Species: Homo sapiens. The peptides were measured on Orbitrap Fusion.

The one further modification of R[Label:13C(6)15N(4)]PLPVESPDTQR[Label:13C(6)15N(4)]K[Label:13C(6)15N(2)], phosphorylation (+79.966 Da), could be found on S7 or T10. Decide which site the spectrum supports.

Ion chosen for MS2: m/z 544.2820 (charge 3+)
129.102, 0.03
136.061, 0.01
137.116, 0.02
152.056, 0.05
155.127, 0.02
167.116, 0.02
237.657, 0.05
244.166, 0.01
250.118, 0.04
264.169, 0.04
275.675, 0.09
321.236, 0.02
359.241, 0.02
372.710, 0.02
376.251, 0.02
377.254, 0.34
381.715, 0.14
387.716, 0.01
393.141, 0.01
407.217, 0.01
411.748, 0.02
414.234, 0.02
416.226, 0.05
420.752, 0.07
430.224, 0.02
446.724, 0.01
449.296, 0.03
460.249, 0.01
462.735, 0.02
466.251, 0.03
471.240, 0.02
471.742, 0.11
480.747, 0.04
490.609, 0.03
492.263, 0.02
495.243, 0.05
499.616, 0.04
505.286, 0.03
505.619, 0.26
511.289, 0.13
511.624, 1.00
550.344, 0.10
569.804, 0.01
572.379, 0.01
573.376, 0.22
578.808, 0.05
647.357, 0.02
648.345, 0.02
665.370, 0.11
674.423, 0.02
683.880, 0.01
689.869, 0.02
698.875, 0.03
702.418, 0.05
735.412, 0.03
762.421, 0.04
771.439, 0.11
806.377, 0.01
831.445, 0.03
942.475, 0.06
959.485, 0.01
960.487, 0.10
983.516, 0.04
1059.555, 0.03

Checked against y6^2 at 381.715, y4 at 550.344 and y5 at 665.370: S7 fits, no fit for T10. The site is S7, that is, R[Label:13C(6)15N(4)]PLPVES[Phospho]PDTQR[Label:13C(6)15N(4)]K[Label:13C(6)15N(2)].

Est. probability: 99%
Explained peaks: 511.624 = parent-H3PO4^3, 377.254 = b3, 573.376 = b5, 381.715 = y6^2, 665.370 = y5, 771.439 = b7-H3PO4, 550.344 = y4, 960.487 = y8-H3PO4, 275.675 = y4^2, 578.808 = y10-H3PO4^2, 416.226 = y7-H3PO4^2, 237.657 = b4^2, 702.418 = b6, 264.169 = b2, 480.747 = y8-H3PO4^2, 983.516 = b9-H3PO4, 762.421 = y6, 449.296 = y3, 831.445 = y7-H3PO4, 1059.555 = y9-H3PO4, 689.869 = b12-H3PO4^2, 492.263 = b9-H3PO4^2, 647.357 = y5-H2O, 372.710 = y6-H2O^2, 321.236 = y2, 674.423 = a6, 359.241 = b3-H2O, 137.116 = y1-H2O, 648.345 = y5-NH3, 155.127 = y1, 683.880 = y12-H3PO4^2